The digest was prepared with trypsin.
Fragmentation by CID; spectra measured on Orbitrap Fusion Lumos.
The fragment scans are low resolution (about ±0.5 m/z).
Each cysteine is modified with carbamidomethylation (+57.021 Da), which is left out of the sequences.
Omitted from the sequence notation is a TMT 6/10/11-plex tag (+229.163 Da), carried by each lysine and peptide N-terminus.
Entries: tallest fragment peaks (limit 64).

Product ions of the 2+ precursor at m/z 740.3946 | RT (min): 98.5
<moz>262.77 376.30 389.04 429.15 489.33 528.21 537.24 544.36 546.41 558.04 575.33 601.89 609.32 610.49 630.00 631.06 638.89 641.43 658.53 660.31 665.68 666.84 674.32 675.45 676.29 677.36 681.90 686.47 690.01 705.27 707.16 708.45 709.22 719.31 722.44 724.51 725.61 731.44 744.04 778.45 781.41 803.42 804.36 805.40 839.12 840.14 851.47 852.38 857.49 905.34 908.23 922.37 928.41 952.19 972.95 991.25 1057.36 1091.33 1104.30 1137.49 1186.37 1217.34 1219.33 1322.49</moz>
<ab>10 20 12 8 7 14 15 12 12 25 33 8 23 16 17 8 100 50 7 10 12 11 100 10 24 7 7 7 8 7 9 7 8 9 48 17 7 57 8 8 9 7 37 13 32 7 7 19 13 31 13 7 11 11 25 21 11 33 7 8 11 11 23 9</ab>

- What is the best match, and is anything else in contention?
  GQIIYTWQGAN, 99%

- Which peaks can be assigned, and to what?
  m/z 389.04: y4
m/z 528.21: b3
m/z 558.04: y5-NH3
m/z 575.33: y5
m/z 641.43: b4
m/z 676.29: y6
m/z 677.36: y6 M+1
m/z 731.44: parent-H2O^2
m/z 804.36: b5
m/z 805.40: b5 M+1
m/z 839.12: y7
m/z 840.14: y7 M+1
m/z 905.34: b6
m/z 952.19: y8
m/z 1091.33: b7

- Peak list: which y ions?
  y4, y5, y6, y7 and y8.

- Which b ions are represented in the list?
  b3, b4, b5, b6 and b7.